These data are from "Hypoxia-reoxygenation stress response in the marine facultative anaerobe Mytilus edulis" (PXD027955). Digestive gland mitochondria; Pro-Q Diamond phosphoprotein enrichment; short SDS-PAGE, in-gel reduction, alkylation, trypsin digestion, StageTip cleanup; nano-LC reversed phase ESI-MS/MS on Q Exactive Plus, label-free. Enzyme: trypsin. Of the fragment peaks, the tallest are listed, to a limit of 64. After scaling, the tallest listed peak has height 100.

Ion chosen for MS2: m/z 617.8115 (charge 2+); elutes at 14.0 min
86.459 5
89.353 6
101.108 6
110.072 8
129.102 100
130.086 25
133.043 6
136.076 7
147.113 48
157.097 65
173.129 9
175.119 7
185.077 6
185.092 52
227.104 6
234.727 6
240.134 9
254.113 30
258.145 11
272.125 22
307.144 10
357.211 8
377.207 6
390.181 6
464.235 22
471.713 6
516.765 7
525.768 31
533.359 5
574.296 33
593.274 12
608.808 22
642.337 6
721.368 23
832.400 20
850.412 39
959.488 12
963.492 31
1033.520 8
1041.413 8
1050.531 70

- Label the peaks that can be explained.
  147.113 y1 +K, 377.207 y3 +TE, 464.235 y4 +S, 593.274 y5 +E, 721.368 y6 +K, 850.412 y7 +E, 963.492 y8 +L, 1050.531 y9 +S, 525.768 y9 2+, 574.296 y10 2+ +P, 185.092 b2 +SP, 272.125 b3 +S, 642.337 b6 +LEK, 129.102 y1-H2O, 130.086 y1-NH3, 258.145 y2-H2O, 832.400 y7-H2O, 1033.520 y9-NH3, 516.765 y9-H2O 2+, 254.113 b3-H2O, 157.097 a2, 608.808 prec-H2O 2+, 101.108 immonium K

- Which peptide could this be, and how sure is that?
  SPSLEKESTEK
Confidence: 99%

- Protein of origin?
  SWAP70 (MEDL_50662, A0A8S3U3N0), residues 1166 to 1176.